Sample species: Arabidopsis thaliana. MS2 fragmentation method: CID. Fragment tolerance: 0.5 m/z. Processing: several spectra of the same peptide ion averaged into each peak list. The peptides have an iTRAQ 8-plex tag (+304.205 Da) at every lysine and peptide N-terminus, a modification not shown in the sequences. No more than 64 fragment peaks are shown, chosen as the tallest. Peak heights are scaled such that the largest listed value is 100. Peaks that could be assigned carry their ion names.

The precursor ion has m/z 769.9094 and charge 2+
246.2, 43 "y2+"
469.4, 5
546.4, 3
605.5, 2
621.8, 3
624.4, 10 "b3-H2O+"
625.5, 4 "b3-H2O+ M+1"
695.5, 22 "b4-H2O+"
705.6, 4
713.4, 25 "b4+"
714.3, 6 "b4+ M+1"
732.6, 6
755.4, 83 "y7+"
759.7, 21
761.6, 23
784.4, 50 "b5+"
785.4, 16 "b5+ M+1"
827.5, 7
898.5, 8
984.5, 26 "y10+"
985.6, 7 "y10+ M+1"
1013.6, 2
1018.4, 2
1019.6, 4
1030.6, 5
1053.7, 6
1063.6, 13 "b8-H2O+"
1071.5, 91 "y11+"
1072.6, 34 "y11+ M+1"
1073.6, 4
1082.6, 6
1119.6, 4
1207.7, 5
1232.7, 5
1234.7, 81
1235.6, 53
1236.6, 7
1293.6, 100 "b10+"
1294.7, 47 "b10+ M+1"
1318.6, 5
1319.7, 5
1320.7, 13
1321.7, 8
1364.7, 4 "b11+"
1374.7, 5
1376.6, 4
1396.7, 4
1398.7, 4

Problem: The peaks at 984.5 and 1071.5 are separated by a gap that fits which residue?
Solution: Measured gap 87.0 versus residue mass 87.0: a match to serine (S).

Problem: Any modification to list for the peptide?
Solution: None to report.

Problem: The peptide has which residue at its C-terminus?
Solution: Arginine (R).

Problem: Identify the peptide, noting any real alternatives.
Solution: YSSAAPLSPDAR
ID confidence: almost certain, 99%